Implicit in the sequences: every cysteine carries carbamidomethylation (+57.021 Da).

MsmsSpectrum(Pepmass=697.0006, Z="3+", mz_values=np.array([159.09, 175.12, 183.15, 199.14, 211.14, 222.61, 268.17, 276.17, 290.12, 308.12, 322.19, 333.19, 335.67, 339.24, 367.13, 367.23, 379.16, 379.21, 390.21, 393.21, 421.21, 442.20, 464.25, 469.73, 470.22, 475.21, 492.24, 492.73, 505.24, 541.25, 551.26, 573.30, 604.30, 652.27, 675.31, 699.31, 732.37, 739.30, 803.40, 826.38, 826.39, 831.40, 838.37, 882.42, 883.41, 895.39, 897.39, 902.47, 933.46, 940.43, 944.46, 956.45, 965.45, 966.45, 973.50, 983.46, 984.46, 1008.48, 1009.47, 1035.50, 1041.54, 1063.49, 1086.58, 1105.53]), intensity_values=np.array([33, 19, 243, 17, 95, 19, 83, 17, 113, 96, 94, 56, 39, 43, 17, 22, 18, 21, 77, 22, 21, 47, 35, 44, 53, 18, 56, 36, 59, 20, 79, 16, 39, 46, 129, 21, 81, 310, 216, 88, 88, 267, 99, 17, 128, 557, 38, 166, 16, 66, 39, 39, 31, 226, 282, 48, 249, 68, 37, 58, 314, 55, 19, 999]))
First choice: AIHGGN[Deamidated]FQGTPIGVSM[Oxidation]DNTR, probability 0.85; else something else, probability 0.15
Elemental formula: C87H137N27O31S
Mass error: +5.0 ppm
Intensity explained: 70%
Bonds covered: 16 of 19
Precursor neutral mass: 2087.980 Da
Residues the ladder does not order: I2-H3, G5-N6, F7-Q8
Fragment assignments: 175.12 -> y1, 183.15 -> internal PI-CO, 211.14 -> internal PI, 268.17 -> internal PIG, 276.17 -> y2, 322.19 -> b3, 367.13 -> internal HGGN[Deamidated], 367.23 -> internal PIGV, 379.21 -> b4, 390.21 -> y3, 442.20 -> b9 2+, 492.73 -> b10 2+, 505.24 -> y4, 541.25 -> b11 2+, 551.26 -> b6, 652.27 -> y5, 675.31 -> y6-CH4SO, 739.30 -> y6, 826.38 -> b8, 831.40 -> y8-CH4SO, 838.37 -> y7, 883.41 -> b9, 895.39 -> y8, 956.45 -> a10, 966.45 -> b10-H2O, 984.46 -> b10, 1008.48 -> y9, 1009.47 -> y19 2+, 1041.54 -> y10-CH4SO, 1063.49 -> b11-H2O, 1105.53 -> y10

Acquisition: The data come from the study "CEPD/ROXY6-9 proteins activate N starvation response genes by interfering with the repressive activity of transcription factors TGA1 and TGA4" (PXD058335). The sample originates from Arabidopsis thaliana. Conditions of this sample: strain: Col-0; material: root; treatment: biotin 150 µM, 1 h; extract: streptavidin pull-down of biotinylated proteins. Digestion was done with trypsin. Spectra from Q Exactive HF. Fragment m/z values are singly charged equivalents where a charge could be assigned, and as recorded otherwise.